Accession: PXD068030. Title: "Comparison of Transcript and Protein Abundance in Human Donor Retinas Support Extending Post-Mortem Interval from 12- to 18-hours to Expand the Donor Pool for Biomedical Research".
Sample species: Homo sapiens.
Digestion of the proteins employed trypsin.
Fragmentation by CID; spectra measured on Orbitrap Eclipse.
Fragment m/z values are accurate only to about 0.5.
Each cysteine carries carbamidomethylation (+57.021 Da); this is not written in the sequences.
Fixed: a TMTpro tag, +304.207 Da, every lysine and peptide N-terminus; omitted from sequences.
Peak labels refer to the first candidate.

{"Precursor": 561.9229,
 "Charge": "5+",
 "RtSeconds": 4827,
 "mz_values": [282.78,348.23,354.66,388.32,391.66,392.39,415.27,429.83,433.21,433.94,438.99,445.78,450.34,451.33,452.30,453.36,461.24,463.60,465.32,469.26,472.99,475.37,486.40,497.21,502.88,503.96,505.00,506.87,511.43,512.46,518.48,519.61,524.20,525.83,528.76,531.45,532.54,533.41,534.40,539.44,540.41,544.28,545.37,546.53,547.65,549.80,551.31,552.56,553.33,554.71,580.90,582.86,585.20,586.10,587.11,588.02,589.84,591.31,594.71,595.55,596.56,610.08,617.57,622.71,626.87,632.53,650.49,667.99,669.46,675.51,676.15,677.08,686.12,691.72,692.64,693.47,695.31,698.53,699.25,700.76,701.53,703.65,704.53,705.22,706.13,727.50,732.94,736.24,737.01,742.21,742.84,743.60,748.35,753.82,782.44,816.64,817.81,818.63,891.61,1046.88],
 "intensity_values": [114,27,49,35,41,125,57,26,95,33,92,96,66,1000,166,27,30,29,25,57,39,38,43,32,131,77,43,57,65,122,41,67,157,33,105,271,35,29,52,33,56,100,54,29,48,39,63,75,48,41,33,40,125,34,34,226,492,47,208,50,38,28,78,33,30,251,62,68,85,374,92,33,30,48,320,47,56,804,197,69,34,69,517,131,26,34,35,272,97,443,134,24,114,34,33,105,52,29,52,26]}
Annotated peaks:
m/z 451.33: y1
m/z 282.78: y2²⁺
m/z 782.44: y4
m/z 736.24: y10²⁺
m/z 816.64: y11²⁺
m/z 531.45: b5²⁺
m/z 588.02: b6²⁺
m/z 452.30: y1 isotope
Proposed peptide: AGKPVICATQM(+15.99)LESMIK
P(correct): 0.99
Modifications: oxidation on M11
Monoisotopic mass: 2804.5784 Da
Matched intensity: 21%
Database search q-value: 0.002
Source protein: Pyruvate kinase PKM (PKM, P14618)
Protein positions: 320-336
Taxon: Homo sapiens
Stretches of unproven order: A1-V5, A8-E13, S14-M15